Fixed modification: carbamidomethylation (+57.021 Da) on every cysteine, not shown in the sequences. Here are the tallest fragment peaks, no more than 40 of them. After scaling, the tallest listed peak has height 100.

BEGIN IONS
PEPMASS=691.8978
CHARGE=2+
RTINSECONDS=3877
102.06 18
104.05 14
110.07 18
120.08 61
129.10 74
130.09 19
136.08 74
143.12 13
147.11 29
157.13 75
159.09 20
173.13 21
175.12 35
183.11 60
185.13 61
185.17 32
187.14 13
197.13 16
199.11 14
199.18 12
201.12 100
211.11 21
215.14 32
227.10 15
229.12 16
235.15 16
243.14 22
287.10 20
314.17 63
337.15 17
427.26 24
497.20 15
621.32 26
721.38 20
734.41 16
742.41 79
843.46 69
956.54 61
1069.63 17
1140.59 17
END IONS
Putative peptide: ALEILTPEEIVR, probability 0.99
Mods: none | Elemental formula: C62H107N15O20 | Bond coverage: 6 of 11 | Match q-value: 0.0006 | Observed mass: 1381.781 Da | Order not fixed by the main ion series: A1-L2, P7-V11
Marked peaks: 742.41 -> y6; 157.13 -> a2; 843.46 -> y7; 314.17 -> b3; 956.54 -> y8; 185.13 -> b2; 175.12 -> y1; 427.26 -> b4; 102.06 -> immonium E; 1069.63 -> y9

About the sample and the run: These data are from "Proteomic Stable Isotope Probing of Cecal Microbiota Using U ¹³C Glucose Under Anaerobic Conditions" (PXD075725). Conditions of this sample: organism: mouse cecal microbiota; treatment: 100% U-13C glucose labelling; medium: deoxygenated M9 medium with 0.3 g/L sodium thioglycolate; setting: anaerobic incubation. Protease for the digest: trypsin. Acquisition: HCD on Orbitrap Fusion Lumos.